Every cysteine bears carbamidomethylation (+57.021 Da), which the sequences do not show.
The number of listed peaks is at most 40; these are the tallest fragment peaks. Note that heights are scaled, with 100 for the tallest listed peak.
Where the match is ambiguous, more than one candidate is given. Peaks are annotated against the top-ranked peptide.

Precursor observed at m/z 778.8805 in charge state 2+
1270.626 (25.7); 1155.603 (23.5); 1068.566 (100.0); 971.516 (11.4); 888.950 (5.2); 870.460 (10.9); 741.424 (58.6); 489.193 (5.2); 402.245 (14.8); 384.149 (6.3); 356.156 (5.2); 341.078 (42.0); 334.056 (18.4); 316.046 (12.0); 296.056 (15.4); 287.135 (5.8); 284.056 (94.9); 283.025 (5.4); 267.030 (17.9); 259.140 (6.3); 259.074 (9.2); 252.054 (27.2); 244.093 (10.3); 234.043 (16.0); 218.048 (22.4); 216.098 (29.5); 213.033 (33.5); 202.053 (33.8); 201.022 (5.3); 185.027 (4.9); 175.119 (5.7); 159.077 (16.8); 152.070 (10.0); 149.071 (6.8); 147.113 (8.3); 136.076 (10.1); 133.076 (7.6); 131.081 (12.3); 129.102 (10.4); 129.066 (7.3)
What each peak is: 175.119 is y(1) | 402.245 is y(4) | 741.424 is y(7) | 870.460 is y(8) | 971.516 is y(9) | 1068.566 is y(10) | 1155.603 is y(11) | 1270.626 is y(12) | 159.077 is b(2) | 216.098 is b(3) | 287.135 is b(4) | 489.193 is b(6) | 384.149 is b(5)-H2O | 131.081 is a(2) | 259.140 is a(4) | 129.066 is int. AG | 244.093 is int. GAD
Putative peptide: SAGADSPTEPLEGAVR
Posterior probability: 0.99
Could also be: nothing close
PTMs: none | Intensity explained: 45% | Bonds covered: 10 of 15 | Protein's organism: Danio rerio | Stretches of unproven order: S1-A2, P10-E12, G13-V15

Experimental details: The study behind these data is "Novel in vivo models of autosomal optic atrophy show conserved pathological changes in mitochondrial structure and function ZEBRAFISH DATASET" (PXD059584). Species: Danio rerio. The sample: material: larval heads. Proteins were digested with trypsin. The instrument was Q Exactive. Peaks come from MaxQuant's processed lists, in which most multiply charged fragments are given as 1+.